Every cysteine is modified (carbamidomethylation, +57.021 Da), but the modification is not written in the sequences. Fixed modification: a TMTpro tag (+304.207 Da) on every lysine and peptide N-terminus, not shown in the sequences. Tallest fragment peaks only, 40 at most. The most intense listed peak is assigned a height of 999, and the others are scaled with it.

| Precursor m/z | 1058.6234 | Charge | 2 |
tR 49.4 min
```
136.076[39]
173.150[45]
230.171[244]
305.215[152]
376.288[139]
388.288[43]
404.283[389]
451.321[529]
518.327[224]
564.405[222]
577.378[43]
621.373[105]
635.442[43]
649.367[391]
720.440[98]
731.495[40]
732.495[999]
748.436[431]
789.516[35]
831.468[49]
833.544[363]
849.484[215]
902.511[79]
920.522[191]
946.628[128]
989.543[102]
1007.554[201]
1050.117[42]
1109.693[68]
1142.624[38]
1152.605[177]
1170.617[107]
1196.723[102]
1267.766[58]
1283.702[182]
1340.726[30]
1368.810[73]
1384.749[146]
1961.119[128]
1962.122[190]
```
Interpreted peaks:
451.321 y1
564.405 y2
635.442 y3
732.495 y4
833.544 y5
946.628 y6
1109.693 y7
1196.723 y8
1267.766 y9
1368.810 y10
404.283 b1
518.327 b2
649.367 b3
748.436 b4
849.484 b5
920.522 b6
1007.554 b7
1170.617 b8
1283.702 b9
1384.749 b10
831.468 b5-H2O
902.511 b6-H2O
989.543 b7-H2O
1152.605 b8-H2O
376.288 a1
621.373 a3
720.440 a4
1142.624 a8
1050.117 prec-NH3²⁺
136.076 imm Y
305.215 intact tag
Possible sequences: {"VNMVTASYITPALK": "99%"}
Chemical formula: C84[13C]14H164N18[15N]4O26S
Calculated mass: 2115.2259 Da
Mass error: +3.0 ppm
Bonds covered: 13 of 13
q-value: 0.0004
Source protein: Alpha-aminoadipic semialdehyde synthase, mitochondrial (AASS, Q9UDR5)
Position in protein: 571-584
Species: Homo sapiens
Stretches of unproven order: none

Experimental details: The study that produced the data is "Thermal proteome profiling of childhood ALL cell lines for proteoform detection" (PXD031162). The sample comes from Homo sapiens. Conditions of this sample: material: cells; health: childhood B cell precursor acute lymphoblastic leukemia; extract: soluble protein after heat treatment; fraction: 56. Protease used: trypsin. Mass spectrometer: Q Exactive HF. Fragmentation method: HCD.